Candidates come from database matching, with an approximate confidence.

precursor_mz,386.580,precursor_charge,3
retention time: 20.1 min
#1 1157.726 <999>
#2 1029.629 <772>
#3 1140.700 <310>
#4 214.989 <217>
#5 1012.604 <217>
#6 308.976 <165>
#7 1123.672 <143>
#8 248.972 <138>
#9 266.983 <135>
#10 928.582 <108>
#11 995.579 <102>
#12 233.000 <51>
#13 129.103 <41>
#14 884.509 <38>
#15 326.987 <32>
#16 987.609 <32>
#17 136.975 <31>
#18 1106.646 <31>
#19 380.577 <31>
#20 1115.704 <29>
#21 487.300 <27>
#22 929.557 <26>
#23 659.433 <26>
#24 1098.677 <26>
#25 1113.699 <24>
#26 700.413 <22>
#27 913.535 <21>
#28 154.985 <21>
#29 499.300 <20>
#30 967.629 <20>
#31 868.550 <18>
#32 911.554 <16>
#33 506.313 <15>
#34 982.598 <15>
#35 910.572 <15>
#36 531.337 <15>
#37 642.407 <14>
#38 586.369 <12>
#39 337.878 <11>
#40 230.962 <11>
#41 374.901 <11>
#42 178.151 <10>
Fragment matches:
659.433	y5
1029.629	y8
499.300	b4
910.572	b7
506.313	b8^2
129.103	y1-H2O
642.407	y5-NH3
913.535	y7-NH3
1012.604	y8-NH3
380.577	parent-H2O^3
1157.726	parent
Ranking:
1. KVRDRVRTK - 99%
Theoretical neutral mass: 1156.7153 Da

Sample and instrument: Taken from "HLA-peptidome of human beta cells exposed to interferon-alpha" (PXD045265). This sample is of Homo sapiens origin. Experimental condition: strain: ECN90 beta-cell line; material: pancreatic beta cells; treatment: interferon-alpha; fraction: even HPLC fractions pool. The experiment did not involve protease digestion of the sample. Tandem mass spectra were obtained on Q Exactive HF.